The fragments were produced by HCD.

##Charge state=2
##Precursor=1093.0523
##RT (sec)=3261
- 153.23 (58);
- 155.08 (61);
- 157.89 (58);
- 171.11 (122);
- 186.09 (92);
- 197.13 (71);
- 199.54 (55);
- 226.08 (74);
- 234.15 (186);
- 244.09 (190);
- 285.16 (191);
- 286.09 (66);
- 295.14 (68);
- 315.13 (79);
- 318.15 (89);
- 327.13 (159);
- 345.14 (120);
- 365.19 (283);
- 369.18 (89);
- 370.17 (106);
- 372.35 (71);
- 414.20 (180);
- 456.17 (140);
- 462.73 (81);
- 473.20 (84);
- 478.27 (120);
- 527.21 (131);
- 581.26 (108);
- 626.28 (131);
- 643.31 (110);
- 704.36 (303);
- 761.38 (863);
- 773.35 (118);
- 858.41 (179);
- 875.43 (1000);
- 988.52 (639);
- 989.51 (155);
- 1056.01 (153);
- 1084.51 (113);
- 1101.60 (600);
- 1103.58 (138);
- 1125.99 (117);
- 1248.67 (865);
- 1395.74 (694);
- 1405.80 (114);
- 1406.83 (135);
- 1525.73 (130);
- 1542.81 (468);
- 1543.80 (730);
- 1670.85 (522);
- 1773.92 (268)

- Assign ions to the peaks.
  [(155.08, "GP internal"), (171.11, "b2"), (186.09, "AN internal"), (226.08, "NE-H2O internal"), (234.15, "y2"), (244.09, "NE internal"), (285.16, "b3"), (295.14, "FF internal"), (315.13, "ANE internal"), (327.13, "NET-H2O internal"), (345.14, "NET internal"), (365.19, "y3"), (414.20, "b4"), (478.27, "y4"), (626.28, "b7-NH3"), (643.31, "b7"), (704.36, "y6"), (761.38, "y7"), (773.35, "b8-NH3"), (858.41, "y8-NH3"), (875.43, "y8"), (988.52, "y9"), (1084.51, "b10"), (1101.60, "y10"), (1248.67, "y11"), (1395.74, "y12"), (1542.81, "y13"), (1670.85, "y15")]

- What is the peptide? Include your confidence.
  VANETGAFFFLINGPEIMSK - almost certain

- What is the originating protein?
  Transitional endoplasmic reticulum ATPase (VCP, P55072), residues 258 to 277.

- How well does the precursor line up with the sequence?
  The expected m/z is 1093.0535, making the error -1.1 ppm.

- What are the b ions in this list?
  b2, b3, b4, b7 and b10.

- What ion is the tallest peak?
  It is y8 at m/z 875.43: the last 8 residues (NGPEIMSK), charge 1+.